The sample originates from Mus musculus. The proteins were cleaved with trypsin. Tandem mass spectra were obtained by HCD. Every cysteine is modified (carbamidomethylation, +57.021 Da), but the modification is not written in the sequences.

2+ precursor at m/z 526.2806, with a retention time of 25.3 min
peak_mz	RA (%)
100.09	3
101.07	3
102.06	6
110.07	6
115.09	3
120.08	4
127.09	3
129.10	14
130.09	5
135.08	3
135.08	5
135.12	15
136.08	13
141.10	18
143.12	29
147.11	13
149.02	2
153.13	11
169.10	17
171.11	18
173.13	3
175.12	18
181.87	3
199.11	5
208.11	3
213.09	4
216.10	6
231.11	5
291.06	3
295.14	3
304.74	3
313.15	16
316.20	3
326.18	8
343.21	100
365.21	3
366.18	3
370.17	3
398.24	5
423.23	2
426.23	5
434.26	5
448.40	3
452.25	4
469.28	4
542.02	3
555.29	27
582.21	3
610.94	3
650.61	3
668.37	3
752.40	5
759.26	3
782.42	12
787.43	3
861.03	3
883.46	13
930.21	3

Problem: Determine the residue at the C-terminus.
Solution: R (arginine).

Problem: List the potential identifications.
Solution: APTNLPDPAR - 0.99

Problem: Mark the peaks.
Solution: 343.21 = y3+, 555.29 = y5+, 171.11 = int(PT-CO), 175.12 = y1+, 141.10 = a2+, 169.10 = b2+, 313.15 = int(PTN), 883.46 = y8+, 782.42 = y7+, 326.18 = y3-NH3+, 216.10 = int(TN), 199.11 = int(PT), 426.23 = int(PTNL), 213.09 = int(PD), 366.18 = b4-H2O+, 668.37 = y6+, 295.14 = int(PTN-H2O)

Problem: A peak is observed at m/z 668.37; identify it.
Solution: m/z: 668.37 | Ion: y6+ | Description: the last 6 residues (LPDPAR), charge 1+